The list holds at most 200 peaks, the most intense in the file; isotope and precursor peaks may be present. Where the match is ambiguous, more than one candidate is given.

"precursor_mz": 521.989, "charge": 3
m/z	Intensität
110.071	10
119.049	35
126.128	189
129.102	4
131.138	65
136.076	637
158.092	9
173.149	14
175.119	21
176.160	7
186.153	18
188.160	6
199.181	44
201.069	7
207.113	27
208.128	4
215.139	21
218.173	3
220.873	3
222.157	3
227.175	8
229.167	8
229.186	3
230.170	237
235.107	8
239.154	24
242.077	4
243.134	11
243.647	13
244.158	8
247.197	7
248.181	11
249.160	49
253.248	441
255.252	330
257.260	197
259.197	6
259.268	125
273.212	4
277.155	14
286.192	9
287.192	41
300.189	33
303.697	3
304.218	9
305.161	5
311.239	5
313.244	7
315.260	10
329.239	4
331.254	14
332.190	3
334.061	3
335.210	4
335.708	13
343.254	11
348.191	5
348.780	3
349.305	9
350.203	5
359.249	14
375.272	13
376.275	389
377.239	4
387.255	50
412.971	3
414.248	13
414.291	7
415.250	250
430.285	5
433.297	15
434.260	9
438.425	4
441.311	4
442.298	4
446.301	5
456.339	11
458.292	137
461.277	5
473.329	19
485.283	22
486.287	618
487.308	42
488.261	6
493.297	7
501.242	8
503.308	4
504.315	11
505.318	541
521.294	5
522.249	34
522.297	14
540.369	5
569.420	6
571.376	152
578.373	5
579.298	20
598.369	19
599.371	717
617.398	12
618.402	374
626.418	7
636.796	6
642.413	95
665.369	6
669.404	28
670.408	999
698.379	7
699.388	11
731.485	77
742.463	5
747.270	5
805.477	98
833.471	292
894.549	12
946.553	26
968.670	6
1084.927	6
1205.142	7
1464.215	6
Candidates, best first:
* (+229.16)-GQALAYLLEK(+229.16) (confidence 0.99)
Formula: C67[13C]8H124N14[15N]2O19
Calculated mass: 1562.9438 Da
Share of listed intensity explained: 77%
Backbone bonds with an ion: 9 of 9
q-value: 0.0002
Species: Pisum sativum
Residues whose order the peaks leave open: none
Identified fragments:
* 376.275 = y1
* 505.318 = y2
* 618.402 = y3
* 731.485 = y4
* 894.549 = y5
* 287.192 = b1
* 415.250 = b2
* 486.287 = b3
* 599.371 = b4
* 670.408 = b5
* 833.471 = b6
* 946.553 = b7
* 359.249 = y1-NH3
* 487.308 = y2-H2O
* 244.158 = y2-H2O++
* 259.197 = a1
* 387.255 = a2
* 458.292 = a3
* 571.376 = a4
* 642.413 = a5
* 805.477 = a6
* 199.181 = internal-LL-CO
* 207.113 = internal-AY-CO
* 215.139 = internal-LE-CO
* 227.175 = internal-LL
* 235.107 = internal-AY
* 243.134 = internal-LE
* 249.160 = internal-YL-CO
* 277.155 = internal-YL
* 348.191 = internal-LAY
* 461.277 = internal-LAYL
* 136.076 = Y immonium
* 230.170 = cleaved tag
* 126.128 = reporter ion
* 131.138 = reporter ion

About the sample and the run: The biological material was derived from Lathyrus oleraceus subsp. oleraceus. Yellow pea seeds were treated with radio frequency processing and the protein isolate was analysed by TMT-labelled global proteomics. Runs are fractions of two TMT plexes; the mixed conditions are labelled within each run. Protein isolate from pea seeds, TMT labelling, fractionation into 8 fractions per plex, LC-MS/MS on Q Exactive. Sample details: material: seed protein isolate. Protease: trypsin. The spectra were recorded on Q Exactive.